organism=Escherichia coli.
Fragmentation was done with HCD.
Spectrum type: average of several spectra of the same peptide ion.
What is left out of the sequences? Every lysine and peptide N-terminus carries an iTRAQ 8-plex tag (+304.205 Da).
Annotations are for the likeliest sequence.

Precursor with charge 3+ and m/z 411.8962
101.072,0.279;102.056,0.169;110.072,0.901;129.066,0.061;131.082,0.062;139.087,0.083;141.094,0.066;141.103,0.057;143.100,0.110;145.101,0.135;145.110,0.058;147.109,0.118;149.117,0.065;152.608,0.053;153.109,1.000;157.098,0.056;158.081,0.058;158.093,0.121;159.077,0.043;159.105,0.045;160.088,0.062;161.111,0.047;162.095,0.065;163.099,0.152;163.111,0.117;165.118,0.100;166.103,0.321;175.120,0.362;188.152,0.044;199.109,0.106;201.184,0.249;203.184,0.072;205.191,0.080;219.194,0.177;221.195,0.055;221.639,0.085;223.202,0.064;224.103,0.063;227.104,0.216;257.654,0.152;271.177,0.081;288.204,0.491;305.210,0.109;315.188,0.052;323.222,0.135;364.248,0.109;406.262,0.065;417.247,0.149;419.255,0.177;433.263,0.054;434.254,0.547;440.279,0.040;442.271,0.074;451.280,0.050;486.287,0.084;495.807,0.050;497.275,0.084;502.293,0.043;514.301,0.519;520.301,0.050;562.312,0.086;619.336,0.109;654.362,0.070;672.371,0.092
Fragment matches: 101.072 (imm Q) | 102.056 (imm E) | 158.093 (y1-NH3) | 175.120 (y1) | 257.654 (y4 2+) | 271.177 (y2-NH3) | 288.204 (y2) | 305.210 (intact tag) | 406.262 (a1) | 417.247 (y3) | 434.254 (b1) | 497.275 (y4-NH3) | 514.301 (y4) | 562.312 (b2) | 619.336 (b3) | 654.362 (y6-H2O) | 672.371 (y6)
Possible sequences: {"EQGTPEIR": "99%"}
Theoretical neutral mass: 1232.6668 Da
Protein: Deoxyribose-phosphate aldolase (deoC, P0A6L0)
Position in protein: 62-69
Organism: Escherichia coli